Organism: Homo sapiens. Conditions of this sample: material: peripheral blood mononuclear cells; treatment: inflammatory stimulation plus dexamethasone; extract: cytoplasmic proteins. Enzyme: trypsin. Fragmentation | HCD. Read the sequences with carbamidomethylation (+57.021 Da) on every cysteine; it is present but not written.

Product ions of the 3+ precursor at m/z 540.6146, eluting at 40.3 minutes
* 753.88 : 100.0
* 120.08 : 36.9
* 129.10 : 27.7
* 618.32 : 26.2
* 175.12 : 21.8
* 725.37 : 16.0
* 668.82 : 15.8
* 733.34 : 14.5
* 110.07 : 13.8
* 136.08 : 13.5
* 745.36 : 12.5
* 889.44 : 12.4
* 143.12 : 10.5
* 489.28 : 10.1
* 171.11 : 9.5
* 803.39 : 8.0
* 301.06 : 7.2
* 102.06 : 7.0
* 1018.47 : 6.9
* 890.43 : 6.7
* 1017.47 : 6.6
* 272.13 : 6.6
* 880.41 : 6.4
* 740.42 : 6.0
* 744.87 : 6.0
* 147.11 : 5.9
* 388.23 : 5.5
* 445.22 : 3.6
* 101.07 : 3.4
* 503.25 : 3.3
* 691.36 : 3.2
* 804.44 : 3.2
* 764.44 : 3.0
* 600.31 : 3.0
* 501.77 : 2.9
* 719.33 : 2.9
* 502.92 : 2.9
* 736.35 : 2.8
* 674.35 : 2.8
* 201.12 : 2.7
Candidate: IGLYRHFDETVNR (0.99)
Formula: C72H110N22O21
Calculated monoisotopic mass: 1618.8216 Da
Precursor error: +0.2 ppm
Share of listed intensity explained: 80%
Cleavages seen: 10 of 12
Protein: Dolichyl-diphosphooligosaccharide--protein glycosyltransferase subunit 1 (RPN1, P04843)
Residues: 490-502
Species: Homo sapiens
Measured neutral mass: 1618.822 Da
Peak identities:
m/z 175.12: y(1)
m/z 388.23: y(3)
m/z 489.28: y(4)
m/z 618.32: y(5)
m/z 733.34: y(6)
m/z 880.41: y(7)
m/z 1017.47: y(8)
m/z 668.82: y(10)++
m/z 725.37: y(11)++
m/z 753.88: y(12)++
m/z 502.92: y(12)+++
m/z 171.11: b(2)
m/z 740.42: b(6)
m/z 501.77: b(8)++
m/z 272.13: y(2)-NH3
m/z 600.31: y(5)-H2O
m/z 744.87: y(12)-H2O++
m/z 745.36: y(12)-NH3++
m/z 143.12: a(2)
m/z 201.12: int. TV
m/z 102.06: imm E
m/z 110.07: imm H
m/z 120.08: imm F
m/z 136.08: imm Y
m/z 503.25: y(12)+++ isotope
m/z 1018.47: y(8) isotope